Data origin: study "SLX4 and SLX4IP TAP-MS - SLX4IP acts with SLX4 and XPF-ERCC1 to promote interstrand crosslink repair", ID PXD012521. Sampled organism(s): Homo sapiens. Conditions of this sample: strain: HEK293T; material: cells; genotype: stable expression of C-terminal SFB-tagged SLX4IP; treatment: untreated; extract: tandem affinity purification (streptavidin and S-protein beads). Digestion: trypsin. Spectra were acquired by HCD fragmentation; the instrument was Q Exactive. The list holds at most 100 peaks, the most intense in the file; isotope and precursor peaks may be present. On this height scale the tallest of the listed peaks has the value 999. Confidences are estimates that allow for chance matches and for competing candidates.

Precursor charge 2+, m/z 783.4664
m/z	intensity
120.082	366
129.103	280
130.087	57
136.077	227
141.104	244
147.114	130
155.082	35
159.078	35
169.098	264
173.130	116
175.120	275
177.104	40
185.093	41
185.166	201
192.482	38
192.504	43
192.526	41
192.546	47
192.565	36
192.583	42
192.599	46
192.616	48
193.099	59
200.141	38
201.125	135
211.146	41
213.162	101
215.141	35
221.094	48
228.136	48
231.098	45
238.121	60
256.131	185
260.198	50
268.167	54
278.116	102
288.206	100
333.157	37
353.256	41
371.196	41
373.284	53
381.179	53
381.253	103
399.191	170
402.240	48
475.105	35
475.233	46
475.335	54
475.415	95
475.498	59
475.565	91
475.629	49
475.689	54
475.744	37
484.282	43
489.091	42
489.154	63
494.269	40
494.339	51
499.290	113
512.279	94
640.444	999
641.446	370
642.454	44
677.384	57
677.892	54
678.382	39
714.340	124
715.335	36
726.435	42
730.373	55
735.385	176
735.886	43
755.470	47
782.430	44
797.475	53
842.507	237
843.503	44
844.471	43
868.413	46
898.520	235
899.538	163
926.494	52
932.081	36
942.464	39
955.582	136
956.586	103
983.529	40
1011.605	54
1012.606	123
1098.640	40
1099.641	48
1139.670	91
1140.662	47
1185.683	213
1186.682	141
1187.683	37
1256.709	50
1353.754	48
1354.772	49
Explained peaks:
y(1) 147.114
y(2) 260.198
y(3) 373.284
y(6) 640.444
y(7) 755.470
y(8) 842.507
y(9) 955.582
y(10) 1098.640
y(11) 1185.683
y(12) 1256.709
y(13) 1353.754
y(13)^2 677.384
b(2) 213.162
b(4) 381.253
b(9) 926.494
y(1)-H2O 129.103
y(1)-NH3 130.087
a(2) 185.166
a(4) 353.256
internal PAS-H2O 238.121
internal PAS 256.131
internal PGL 268.167
internal PASE[Methyl] 399.191
internal PGLLL 494.339
internal PASE[Methyl]L 512.279
y(6) 13C 641.446
y(6) 13C2 642.454
y(13)^2 13C 677.892
y(8) 13C 843.503
y(9) 13C 956.586
y(10) 13C 1099.641
y(11) 13C 1186.682
y(11) 13C2 1187.683
Interpretation: VLPASE[Methyl]LSDPGLLLK
Match probability: 0.90
Mods: methylation on E6
Chemical formula: C72H124N16O22
Precursor error: +6.8 ppm
Share of listed intensity explained: 45%
Cleavages seen: 11 of 14
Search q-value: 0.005
Protein: Protein SLX4IP (SLX4IP, Q5VYV7)
Organism: Homo sapiens
Precursor neutral mass: 1564.918 Da
Residues whose order the peaks leave open: V1-L2, P10-L12